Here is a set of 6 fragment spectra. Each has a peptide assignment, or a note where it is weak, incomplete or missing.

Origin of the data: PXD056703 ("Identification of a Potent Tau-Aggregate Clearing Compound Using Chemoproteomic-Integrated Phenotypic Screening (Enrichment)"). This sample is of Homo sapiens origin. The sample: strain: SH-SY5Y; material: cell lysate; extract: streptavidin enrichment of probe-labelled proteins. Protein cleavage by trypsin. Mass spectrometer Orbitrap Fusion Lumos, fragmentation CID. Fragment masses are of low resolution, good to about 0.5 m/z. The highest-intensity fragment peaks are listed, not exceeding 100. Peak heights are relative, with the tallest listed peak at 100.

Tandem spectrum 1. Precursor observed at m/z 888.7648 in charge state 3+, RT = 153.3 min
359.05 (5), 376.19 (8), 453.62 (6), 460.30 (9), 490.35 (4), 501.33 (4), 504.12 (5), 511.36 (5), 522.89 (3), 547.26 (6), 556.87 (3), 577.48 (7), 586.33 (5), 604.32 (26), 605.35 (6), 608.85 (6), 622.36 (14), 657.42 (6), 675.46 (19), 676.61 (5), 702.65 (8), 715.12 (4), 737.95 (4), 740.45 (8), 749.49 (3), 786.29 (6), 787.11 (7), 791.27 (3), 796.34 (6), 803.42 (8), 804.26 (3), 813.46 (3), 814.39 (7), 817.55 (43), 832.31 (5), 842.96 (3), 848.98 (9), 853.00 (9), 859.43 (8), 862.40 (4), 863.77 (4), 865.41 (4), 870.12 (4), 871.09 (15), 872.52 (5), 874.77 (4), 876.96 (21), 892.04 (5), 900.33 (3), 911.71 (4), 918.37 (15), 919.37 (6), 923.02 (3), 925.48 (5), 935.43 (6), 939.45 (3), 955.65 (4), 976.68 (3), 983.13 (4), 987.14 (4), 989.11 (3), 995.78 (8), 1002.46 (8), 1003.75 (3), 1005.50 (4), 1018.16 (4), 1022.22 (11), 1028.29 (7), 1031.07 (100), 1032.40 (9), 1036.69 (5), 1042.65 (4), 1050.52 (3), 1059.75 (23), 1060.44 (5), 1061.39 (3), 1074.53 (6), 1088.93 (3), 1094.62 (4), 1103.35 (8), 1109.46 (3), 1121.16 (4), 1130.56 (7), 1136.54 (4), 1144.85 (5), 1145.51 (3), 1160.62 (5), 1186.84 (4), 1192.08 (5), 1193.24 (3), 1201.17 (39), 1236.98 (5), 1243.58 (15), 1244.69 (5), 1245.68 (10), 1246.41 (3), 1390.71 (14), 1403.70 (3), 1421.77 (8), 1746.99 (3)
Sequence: [+229.1629]-AFEYN[+0.9840]M[+15.9949]QIFNELDQAGSTLAR
Assignment confidence: 85%
Alternatives: [+229.1629]-AFEYNM[+15.9949]Q[+0.9840]IFNELDQAGSTLAR (10%)
Bond coverage: 15 of 20
Protein's organism: Homo sapiens
Ions assigned, assuming the first:
mz,ion
460.30,y4
547.26,y5 +S
604.32,y6 +G
675.46,y7 +A
803.42,y8 +Q
918.37,y9 +D
1160.62,y11 +EL
1421.77,y13 +FN
577.48,b3 +[+229.1629]-AFE
740.45,b4 +Y
1002.46,b6 +N[+0.9840]M[+15.9949]
1130.56,b7 +Q
1243.58,b8 +I
622.36,b8^2
1390.71,b9 +F
817.55,b11^2 +NE
995.78,b14^2 +LDQ
1031.07,b15^2 +A
1059.75,b16^2 +G
1245.68,b20^2
586.33,y6-18
657.42,y7-18
1403.70,y13-18
702.65,y13-18^2
1022.22,b15-18^2
1201.17,b19-18^2
605.35,y6 iso1
676.61,y7 iso1
804.26,y8 iso1
919.37,y9 iso1
1244.69,b8 iso1

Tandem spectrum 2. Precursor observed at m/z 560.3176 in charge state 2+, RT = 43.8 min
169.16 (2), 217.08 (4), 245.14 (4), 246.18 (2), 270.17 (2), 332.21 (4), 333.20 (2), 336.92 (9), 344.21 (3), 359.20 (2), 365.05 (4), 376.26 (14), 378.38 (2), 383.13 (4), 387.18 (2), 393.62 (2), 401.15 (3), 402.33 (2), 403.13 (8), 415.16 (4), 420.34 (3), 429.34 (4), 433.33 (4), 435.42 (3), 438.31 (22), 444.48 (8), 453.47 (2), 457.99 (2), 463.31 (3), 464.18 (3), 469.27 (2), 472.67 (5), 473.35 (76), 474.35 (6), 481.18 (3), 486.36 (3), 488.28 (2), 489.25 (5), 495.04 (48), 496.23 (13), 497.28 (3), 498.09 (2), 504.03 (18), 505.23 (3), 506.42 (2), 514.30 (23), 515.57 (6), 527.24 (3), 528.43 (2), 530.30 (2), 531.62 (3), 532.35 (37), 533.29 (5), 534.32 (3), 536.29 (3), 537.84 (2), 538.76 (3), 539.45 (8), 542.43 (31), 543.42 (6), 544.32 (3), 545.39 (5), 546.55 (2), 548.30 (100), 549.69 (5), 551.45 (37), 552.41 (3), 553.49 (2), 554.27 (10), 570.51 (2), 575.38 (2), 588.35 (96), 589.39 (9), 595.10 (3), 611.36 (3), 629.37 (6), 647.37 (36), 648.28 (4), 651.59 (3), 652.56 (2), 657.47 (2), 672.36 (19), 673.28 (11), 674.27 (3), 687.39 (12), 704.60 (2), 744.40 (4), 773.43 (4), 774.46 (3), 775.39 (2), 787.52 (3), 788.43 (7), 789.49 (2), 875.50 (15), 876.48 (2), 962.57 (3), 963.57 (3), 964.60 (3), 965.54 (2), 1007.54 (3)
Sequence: LMSTVDPK[+229.1629]
Assignment confidence: 99%
Bond coverage: 7 of 7
Protein's organism: Homo sapiens
Ions assigned:
mz,ion
376.26,y1 +K[+229.1629]
473.35,y2 +P
588.35,y3 +D
687.39,y4 +V
788.43,y5 +T
875.50,y6 +S
438.31,y6^2
504.03,y7^2 +M
245.14,b2 +LM
332.21,b3 +S
532.35,b5 +TV
647.37,b6 +D
744.40,b7 +P
359.20,y1-17
415.16,b4-18
514.30,b5-18
629.37,b6-18
551.45,prec-18^2
474.35,y2 iso1
533.29,b5 iso1
589.39,y3 iso1
648.28,b6 iso1
789.49,y5 iso1
876.48,y6 iso1

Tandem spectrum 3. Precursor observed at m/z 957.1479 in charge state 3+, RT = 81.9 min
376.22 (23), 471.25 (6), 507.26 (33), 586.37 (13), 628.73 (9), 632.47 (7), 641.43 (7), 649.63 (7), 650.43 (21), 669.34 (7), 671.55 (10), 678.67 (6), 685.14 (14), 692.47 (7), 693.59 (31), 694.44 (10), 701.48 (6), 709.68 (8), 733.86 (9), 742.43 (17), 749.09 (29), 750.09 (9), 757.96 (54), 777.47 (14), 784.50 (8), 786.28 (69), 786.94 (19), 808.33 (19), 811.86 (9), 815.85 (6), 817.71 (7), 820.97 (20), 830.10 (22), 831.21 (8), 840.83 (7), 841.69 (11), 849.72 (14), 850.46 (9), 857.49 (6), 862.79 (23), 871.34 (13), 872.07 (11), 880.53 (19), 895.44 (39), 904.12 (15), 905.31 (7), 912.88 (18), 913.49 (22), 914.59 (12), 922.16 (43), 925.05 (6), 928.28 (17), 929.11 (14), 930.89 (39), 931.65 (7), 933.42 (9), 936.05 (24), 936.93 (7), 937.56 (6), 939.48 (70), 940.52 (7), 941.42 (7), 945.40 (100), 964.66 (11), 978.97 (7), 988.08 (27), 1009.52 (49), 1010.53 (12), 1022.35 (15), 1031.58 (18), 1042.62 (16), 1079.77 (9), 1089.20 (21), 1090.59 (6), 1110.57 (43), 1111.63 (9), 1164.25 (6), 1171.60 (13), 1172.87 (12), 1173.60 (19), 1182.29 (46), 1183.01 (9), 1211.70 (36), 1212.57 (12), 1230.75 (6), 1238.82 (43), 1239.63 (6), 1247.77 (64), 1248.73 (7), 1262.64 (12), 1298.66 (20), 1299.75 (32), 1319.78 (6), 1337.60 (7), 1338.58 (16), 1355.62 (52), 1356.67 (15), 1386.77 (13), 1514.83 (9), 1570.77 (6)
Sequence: K[+229.1629]IAELEEEQSQGSTTNSDWMK[+229.1629]
Assignment confidence: 98%
Bond coverage: 18 of 20
Protein's organism: Homo sapiens
Ions assigned:
mz,ion
376.22,y1 +K[+229.1629]
507.26,y2 +M
693.59,y3 +W
808.33,y4 +D
895.44,y5 +S
1009.52,y6 +N
1110.57,y7 +T
1211.70,y8 +T
1298.66,y9 +S
1355.62,y10 +G
678.67,y10^2
742.43,y11^2 +Q
1570.77,y12 +S
471.25,b2 +K[+229.1629]I
671.55,b4 +AE
784.50,b5 +L
913.49,b6 +E
1042.62,b7 +E
1171.60,b8 +E
586.37,b8^2
1299.75,b9 +Q
1386.77,b10 +S
1514.83,b11 +Q
757.96,b11^2
830.10,b13^2 +GS
880.53,b14^2 +T
930.89,b15^2 +T
988.08,b16^2 +N
1031.58,b17^2 +S
1089.20,b18^2 +D
1182.29,b19^2 +W
1247.77,b20^2 +M
1337.60,y10-18
669.34,y10-18^2
749.09,b11-18^2
820.97,b13-18^2
922.16,b15-18^2
1238.82,b20-18^2
786.28,y12^2 or b12^2
694.44,y3 iso1
1010.53,y6 iso1
1111.63,y7 iso1
1212.57,y8 iso1
1356.67,y10 iso1

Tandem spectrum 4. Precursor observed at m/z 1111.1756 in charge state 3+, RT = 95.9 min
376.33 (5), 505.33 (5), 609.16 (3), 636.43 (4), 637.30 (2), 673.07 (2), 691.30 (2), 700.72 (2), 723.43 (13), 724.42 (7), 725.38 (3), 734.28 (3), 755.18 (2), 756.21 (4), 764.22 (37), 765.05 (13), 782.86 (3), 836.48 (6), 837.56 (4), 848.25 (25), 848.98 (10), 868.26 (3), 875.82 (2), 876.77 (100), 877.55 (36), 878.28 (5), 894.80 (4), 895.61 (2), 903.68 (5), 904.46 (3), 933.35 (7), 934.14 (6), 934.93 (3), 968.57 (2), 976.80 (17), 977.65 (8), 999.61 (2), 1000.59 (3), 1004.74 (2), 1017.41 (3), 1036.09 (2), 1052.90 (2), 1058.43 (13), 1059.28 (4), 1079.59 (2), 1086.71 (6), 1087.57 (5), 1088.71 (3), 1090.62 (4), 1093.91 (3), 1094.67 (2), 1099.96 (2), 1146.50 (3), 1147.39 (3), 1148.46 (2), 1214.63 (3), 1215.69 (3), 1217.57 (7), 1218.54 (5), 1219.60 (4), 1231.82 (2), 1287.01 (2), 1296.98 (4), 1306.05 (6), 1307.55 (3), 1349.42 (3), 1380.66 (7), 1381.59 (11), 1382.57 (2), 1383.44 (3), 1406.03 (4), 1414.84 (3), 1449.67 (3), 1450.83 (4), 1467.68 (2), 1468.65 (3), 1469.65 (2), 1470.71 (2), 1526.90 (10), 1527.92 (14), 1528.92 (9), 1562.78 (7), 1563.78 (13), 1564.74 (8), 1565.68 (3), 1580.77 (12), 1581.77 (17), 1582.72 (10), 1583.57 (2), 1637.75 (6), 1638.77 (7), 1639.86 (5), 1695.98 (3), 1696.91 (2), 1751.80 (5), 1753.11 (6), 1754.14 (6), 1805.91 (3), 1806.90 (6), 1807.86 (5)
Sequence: NSM[+15.9949]HVDMADEAYSIGPAPSQQSYLSMEK[+229.1629]
Assignment confidence: 50%
Alternatives: NSMHVDM[+15.9949]ADEAYSIGPAPSQQSYLSMEK[+229.1629] (50%)
Protein's organism: Homo sapiens
Ions assigned, assuming the first:
mz,ion
376.33,y1 +K[+229.1629]
505.33,y2 +E
636.43,y3 +M
723.43,y4 +S
999.61,y6 +YL
1086.71,y7 +S
1526.90,y11
764.22,y11^2
848.25,y13^2 +PA
876.77,y14^2 +G
976.80,y16^2 +SI
1058.43,y17^2 +Y
1017.41,b9
1146.50,b10 +E
1217.57,b11 +A
1380.66,b12 +Y
1467.68,b13 +S
1580.77,b14 +I
1637.75,b15 +G
1805.91,b17 +PA
903.68,b17^2
1449.67,b13-18
1562.78,b14-18
1563.78,b14-17
724.42,y4 iso1
1218.54,b11 iso1
1564.74,b14-17 iso1
1638.77,b15 iso1

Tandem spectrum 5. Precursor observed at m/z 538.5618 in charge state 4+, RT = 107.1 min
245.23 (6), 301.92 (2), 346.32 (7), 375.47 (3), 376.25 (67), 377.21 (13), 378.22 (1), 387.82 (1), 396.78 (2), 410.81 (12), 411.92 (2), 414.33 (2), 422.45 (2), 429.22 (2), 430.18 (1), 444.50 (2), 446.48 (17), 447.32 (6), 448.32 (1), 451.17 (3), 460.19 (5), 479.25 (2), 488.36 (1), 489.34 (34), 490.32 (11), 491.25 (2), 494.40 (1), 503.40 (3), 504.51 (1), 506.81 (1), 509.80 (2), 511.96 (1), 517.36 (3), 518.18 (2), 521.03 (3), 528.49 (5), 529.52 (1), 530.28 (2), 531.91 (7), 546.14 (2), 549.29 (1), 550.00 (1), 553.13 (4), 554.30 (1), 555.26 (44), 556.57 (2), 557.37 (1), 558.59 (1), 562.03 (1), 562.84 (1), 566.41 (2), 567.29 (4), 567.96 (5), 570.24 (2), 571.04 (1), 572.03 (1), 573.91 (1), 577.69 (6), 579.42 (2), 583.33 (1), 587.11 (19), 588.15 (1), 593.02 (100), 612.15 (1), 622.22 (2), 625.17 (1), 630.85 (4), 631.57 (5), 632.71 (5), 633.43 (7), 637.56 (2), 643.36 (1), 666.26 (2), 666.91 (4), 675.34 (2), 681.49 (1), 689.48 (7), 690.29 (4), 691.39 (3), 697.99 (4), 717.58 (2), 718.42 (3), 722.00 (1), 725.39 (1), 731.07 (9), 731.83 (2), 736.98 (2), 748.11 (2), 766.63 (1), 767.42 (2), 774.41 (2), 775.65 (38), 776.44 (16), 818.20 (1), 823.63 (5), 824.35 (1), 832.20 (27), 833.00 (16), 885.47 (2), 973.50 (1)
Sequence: K[+229.1629]AYVEANQMLGDLIK[+229.1629]
Assignment confidence: 80%
Alternatives: [+229.1629]-KAYVEANQMLGDLIK[+229.1629] (20%)
Protein's organism: Homo sapiens
Ions assigned, assuming the first:
mz,ion
376.25,y1 +K[+229.1629]
489.34,y2 +I
717.58,y4 +DL
774.41,y5 +G
509.80,y7^2 +ML
630.85,y9^2 +NQ
731.07,y11^2 +EA
429.22,b2 +K[+229.1629]A
410.81,b5^2 +YVE
446.48,b6^2 +A
503.40,b7^2 +N
567.29,b8^2 +Q
689.48,b10^2 +ML
775.65,b12^2 +GD
832.20,b13^2 +L
377.21,y1 iso1
490.32,y2 iso1

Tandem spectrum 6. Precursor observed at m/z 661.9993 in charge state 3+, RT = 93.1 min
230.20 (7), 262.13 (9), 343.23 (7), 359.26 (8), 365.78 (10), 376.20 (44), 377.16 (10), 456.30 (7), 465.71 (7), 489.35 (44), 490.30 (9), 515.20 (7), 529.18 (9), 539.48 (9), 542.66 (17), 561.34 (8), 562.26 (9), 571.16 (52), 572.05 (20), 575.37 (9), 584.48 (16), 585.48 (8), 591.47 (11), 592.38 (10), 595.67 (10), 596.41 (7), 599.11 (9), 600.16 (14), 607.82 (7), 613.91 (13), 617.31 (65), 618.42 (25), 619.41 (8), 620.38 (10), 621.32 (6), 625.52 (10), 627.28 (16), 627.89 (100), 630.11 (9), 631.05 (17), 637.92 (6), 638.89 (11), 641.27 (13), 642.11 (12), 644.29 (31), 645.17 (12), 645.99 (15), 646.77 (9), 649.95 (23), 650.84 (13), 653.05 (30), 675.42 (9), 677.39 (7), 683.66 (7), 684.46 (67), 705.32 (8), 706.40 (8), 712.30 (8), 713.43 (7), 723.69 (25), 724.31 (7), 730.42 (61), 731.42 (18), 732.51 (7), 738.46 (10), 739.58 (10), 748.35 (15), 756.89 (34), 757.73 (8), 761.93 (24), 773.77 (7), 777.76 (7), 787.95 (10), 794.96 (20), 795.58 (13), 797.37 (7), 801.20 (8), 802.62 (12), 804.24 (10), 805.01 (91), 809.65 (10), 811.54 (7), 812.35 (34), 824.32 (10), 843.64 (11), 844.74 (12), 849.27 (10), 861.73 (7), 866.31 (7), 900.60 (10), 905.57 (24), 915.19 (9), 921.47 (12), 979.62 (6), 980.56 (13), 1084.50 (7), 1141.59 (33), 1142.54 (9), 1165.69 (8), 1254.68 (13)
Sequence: [+229.1629]-N[+0.9840]TDGSTDYGILQINSR
Assignment confidence: 99%
Bond coverage: 11 of 15
Protein's organism: Gallus gallus
Ions assigned:
mz,ion
262.13,y2 +SR
376.20,y3 +N
489.35,y4 +I
617.31,y5 +Q
730.42,y6 +L
365.78,y6^2
843.64,y7 +I
900.60,y8 +G
712.30,y13^2
561.34,b3 +[+229.1629]-N[+0.9840]TD
705.32,b5 +GS
921.47,b7 +TD
1084.50,b8 +Y
1141.59,b9 +G
571.16,b9^2
1254.68,b10 +I
627.89,b10^2
748.35,b12^2 +LQ
805.01,b13^2 +I
905.57,b15^2 +NS
359.26,y3-17
811.54,y15-18^2
562.26,b9-18^2
739.58,b12-18^2
677.39,a5
377.16,y3 iso1
490.30,y4 iso1
731.42,y6 iso1
1142.54,b9 iso1